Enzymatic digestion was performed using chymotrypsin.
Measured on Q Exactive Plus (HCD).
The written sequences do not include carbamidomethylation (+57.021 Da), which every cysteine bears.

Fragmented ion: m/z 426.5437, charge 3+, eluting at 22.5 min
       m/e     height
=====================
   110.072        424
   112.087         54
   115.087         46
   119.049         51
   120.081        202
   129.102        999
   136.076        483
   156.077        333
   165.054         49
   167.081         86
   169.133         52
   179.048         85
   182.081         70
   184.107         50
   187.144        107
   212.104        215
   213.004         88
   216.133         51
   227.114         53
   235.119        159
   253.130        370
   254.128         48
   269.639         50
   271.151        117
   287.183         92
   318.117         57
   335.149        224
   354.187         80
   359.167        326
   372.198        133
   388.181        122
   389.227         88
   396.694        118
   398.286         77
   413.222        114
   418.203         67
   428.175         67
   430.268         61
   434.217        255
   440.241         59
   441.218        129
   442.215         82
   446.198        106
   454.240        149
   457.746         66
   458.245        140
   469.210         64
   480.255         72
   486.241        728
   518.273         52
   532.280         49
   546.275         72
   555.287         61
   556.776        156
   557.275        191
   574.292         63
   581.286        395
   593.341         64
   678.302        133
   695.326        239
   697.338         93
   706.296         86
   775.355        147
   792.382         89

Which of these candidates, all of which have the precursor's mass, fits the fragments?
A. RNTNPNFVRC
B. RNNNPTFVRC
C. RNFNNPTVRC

A, RNTNPNFVRC.

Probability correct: 99%
Peaks accounted for:
486.241	b4+
581.286	y4+
434.217	y3+
695.326	y5+
335.149	y2+
120.081	immonium F
775.355	y6-NH3+
458.245	a4+
678.302	y5-NH3+
372.198	b3+
388.181	y6-NH3++
396.694	y6++
271.151	b2+
697.338	b6+
792.382	y6+
179.048	y1+
354.187	b3-H2O+
469.210	b4-NH3+
112.087	immonium R-NH3
254.128	b2-NH3+